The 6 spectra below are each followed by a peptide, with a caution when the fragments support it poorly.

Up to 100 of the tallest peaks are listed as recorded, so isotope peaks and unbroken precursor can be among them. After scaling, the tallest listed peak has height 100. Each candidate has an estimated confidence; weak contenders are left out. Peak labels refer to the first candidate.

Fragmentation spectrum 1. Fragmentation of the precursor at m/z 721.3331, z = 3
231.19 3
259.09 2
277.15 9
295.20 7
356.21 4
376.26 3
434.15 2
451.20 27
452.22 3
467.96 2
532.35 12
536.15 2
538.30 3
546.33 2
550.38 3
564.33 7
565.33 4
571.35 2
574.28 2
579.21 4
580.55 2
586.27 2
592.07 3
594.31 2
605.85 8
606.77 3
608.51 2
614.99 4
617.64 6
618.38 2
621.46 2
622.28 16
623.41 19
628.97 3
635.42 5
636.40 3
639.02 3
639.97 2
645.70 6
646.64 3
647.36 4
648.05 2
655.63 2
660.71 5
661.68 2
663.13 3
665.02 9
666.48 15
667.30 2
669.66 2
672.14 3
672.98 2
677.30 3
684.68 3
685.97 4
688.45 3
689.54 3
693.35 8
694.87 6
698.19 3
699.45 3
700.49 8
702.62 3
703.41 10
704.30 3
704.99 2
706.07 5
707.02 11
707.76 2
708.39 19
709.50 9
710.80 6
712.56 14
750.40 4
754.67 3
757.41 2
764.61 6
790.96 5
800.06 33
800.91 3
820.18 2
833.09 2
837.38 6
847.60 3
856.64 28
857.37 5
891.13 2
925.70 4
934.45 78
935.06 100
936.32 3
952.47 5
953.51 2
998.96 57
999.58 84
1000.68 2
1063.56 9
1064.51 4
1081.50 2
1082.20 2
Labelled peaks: y2-18 277.15, y2 295.20, y3 451.20, y3+i 452.22, b7^2 532.35, y4 564.33, y5 635.42, b10^2 707.02, b4 708.39, b4+i 709.50, y6 750.40, b12^2 800.06, y7 837.38, b13^2 856.64, b6 or b14^2 934.45, y8 952.47, y8+i 953.51, b15^2 998.96, b7 1063.56, b7+i 1064.51
First choice: (tmt)-FAMEPEEFDSDALREF (confidence 99%)

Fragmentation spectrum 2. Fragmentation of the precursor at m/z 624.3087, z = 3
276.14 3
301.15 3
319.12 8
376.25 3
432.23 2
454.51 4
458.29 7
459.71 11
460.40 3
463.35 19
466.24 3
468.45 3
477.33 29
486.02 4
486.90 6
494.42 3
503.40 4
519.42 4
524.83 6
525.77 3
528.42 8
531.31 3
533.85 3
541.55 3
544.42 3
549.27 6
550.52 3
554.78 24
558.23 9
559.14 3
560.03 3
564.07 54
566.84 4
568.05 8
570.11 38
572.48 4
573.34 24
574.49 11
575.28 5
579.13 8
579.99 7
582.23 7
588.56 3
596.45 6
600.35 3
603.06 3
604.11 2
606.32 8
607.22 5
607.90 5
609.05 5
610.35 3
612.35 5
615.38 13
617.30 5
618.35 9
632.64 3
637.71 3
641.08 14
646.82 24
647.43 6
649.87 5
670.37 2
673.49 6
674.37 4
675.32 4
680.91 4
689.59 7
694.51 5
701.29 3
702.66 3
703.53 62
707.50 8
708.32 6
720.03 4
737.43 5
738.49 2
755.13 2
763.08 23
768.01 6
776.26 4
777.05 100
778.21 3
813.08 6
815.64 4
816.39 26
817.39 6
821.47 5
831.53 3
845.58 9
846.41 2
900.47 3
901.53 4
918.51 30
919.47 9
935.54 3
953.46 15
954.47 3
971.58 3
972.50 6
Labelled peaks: y2 319.12, b2 458.29, y7^2 459.71, y3 466.24, b6^2 477.33, b12^3 564.07, b3 573.34, b3+i 574.49, precursor-18^3 618.35, b9^2 646.82, b4 701.29, b10^2 703.53, b11^2 777.05, b5 816.39, b5+i 817.39, y6 821.47, b12^2 845.58, y7 918.51, y7+i 919.47, b6 953.46, b6+i 954.47
First choice: (tmt)-LDDQDHPLEIFHY (confidence 99%)

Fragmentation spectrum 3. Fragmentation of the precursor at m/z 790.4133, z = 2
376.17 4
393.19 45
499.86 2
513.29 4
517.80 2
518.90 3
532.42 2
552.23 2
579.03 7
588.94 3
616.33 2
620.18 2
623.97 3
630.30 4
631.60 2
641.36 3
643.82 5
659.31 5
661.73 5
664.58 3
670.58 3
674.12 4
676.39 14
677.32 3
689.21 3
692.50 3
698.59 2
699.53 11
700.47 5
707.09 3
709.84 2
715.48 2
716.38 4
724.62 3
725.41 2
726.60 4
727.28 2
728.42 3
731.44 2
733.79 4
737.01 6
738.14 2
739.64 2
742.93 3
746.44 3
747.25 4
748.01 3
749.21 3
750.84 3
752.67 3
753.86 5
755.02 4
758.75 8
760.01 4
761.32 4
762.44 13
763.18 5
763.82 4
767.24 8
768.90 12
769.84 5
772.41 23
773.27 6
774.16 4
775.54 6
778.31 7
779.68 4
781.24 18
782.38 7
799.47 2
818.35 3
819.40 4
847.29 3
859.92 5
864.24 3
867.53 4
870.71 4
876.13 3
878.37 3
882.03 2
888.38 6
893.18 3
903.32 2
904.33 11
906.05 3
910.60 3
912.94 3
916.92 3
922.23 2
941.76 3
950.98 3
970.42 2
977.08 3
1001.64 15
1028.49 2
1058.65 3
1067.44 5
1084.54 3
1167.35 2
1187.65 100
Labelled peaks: y3 393.19, b3 513.29, b4 676.39, b4+i 677.32, precursor-18^2 781.24, b6 888.38, y8 904.33, b7 1001.64, b8 1058.65, y9 1067.44, b9 1187.65
First choice: (tmt)-VALYPDLGEPNY (confidence 99%)

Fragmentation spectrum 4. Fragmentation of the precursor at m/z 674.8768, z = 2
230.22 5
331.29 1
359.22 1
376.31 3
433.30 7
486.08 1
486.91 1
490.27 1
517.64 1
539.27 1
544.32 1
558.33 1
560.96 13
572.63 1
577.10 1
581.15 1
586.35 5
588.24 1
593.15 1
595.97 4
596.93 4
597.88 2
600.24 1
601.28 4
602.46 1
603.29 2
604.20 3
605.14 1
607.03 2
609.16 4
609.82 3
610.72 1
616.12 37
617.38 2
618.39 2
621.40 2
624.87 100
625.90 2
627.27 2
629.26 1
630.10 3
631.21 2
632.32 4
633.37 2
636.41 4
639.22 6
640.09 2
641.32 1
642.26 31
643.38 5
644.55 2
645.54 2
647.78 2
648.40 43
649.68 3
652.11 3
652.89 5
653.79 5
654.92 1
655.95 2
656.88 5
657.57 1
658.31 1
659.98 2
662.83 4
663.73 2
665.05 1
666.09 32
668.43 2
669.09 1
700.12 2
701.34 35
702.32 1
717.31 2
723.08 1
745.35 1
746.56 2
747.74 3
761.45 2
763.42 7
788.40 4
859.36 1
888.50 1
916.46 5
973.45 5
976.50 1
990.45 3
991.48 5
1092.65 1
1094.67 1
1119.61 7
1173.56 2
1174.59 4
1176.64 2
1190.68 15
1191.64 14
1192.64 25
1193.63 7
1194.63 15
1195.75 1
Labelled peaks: y1 376.31, y4 632.32, y4+i 633.37, precursor-18^2 666.09, b5 788.40, y7 990.45
First choice: (tmt)-ETQEAANK(tmt) (confidence 65%)

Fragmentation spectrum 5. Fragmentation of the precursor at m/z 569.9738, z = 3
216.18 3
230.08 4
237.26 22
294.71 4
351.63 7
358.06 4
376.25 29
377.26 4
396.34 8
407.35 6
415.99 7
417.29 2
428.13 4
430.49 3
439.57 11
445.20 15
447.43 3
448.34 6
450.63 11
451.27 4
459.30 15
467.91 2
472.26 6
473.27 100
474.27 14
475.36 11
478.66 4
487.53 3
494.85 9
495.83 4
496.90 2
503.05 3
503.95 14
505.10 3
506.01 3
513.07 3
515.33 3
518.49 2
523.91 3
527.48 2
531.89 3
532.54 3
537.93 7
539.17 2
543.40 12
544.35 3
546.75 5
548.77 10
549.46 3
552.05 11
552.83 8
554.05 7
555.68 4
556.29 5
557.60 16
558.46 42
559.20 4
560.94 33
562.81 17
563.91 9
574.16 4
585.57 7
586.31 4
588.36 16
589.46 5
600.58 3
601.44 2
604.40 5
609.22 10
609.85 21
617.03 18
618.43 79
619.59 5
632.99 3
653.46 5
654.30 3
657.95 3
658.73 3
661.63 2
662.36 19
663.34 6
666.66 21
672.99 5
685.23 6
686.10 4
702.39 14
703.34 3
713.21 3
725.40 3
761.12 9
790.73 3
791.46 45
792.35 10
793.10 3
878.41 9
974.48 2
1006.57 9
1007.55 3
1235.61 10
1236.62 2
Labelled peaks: y2^2 237.26, y1 376.25, y1+i 377.26, y6^2 459.30, y2 473.27, y2+i 474.27, b6-18^2 494.85, b6^2 503.95, y7^2 523.91, b7-18^2 552.05, b7^2 560.94, y3 588.36, y3+i 589.46, b8-18^2 609.22, b8^2 618.43, b3 662.36, b3+i 663.34, b9^2 666.66, y4 702.39, y4+i 703.34, b4 791.46, b4+i 792.35, b5 878.41, b6 1006.57, b6+i 1007.55, b8 1235.61, b8+i 1236.62
First choice: (tmt)-WFVESQNDPK(tmt) (confidence 99%)

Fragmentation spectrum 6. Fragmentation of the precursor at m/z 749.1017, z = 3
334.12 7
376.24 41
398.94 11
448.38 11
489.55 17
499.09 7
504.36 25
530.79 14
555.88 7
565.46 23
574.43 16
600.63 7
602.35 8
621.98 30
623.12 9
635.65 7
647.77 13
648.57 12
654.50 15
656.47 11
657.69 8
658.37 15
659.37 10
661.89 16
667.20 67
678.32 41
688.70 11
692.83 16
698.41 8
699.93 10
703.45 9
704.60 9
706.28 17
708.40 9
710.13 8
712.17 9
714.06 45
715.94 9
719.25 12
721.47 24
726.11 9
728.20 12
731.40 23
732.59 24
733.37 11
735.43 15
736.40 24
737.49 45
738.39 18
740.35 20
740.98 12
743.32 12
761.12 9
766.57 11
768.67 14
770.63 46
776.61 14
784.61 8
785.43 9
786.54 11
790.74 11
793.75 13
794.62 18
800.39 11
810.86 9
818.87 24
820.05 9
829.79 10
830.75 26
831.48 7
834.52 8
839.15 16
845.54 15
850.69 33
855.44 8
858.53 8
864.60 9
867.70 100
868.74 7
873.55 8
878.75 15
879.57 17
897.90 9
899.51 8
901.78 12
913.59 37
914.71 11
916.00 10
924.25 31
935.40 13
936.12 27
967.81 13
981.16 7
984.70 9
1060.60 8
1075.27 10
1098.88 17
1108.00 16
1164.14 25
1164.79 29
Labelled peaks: y1 376.24, y2 489.55, b10^2 530.79, b6 656.47, y10^2 or b13^2 667.20, y4 703.45, precursor-18^3 743.32, y14^2 831.48, y15-18^2 850.69, y6 913.59, y6+i 914.71, b10 1060.60
First choice: (tmt)-GAVAGAASVFGNTPLDVIK(tmt) (confidence 60%)

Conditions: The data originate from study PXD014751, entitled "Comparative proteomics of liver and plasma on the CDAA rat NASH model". Organism: Rattus norvegicus. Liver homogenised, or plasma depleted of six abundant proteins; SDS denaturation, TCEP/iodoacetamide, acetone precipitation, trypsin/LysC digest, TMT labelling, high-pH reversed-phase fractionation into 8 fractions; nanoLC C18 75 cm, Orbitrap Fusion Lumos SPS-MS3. The sample: strain: Han Wistar (RjHan:WI); time: 12 weeks on diet; diet: CDAA and CSAA animals mixed in one TMT plex. Proteins were proteolysed with trypsin. For these measurements the instrument was Orbitrap Fusion Lumos and fragmentation was done by CID. Fragment m/z values are accurate only to about 0.5.